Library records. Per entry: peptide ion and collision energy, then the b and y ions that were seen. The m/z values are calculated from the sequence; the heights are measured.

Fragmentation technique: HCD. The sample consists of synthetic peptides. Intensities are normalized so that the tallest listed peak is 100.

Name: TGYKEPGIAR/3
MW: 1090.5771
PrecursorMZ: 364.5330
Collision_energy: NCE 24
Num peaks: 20
159.076 17 b2
175.119 9 y1
180.124 3 y3^2
246.156 36 y2
257.161 27 y5^2
290.142 3 b5^2
322.140 2 b3
338.669 2 b6^2
359.240 20 y3
367.179 2 b7^2
385.730 24 y7^2
416.262 40 y4
450.235 6 b4
467.261 20 y8^2
495.772 58 y9^2
513.314 100 y5
579.277 16 b5
642.357 37 y6
733.352 10 b7
770.452 7 y7

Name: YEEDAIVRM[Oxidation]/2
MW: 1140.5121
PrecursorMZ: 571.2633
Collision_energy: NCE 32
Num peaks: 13
166.053 6 y1
293.113 67 b2
322.154 20 y2
421.223 41 y3
422.156 8 b3
534.307 32 y4
537.183 5 b4
605.344 39 y5
608.220 4 b5
720.371 46 y6
849.413 100 y7
976.473 2 b8
978.456 22 y8

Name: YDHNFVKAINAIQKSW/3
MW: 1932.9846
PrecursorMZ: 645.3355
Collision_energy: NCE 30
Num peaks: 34
205.097 91 y1
279.098 7 b2
292.129 100 y2
331.187 4 y5^2
416.156 33 b3
420.224 47 y3
423.727 2 y7^2
452.719 5 b7^2
488.238 64 b8^2
530.199 20 b4
544.780 22 b9^2
548.283 36 y4
579.835 9 y10^2
601.801 7 b10^2
637.320 27 b11^2
661.367 25 y5
677.268 33 b5
693.862 15 b12^2
702.904 11 y12^2
732.404 25 y6
757.891 15 b13^2
759.925 16 y13^2
776.336 55 b6
821.939 7 b14^2
828.454 13 y14^2
846.447 38 y7
865.455 13 b15^2
885.968 4 y15^2
904.431 7 b7
959.531 9 y8
975.468 11 b8
1088.552 7 b9
1273.632 5 b11
1386.716 7 b12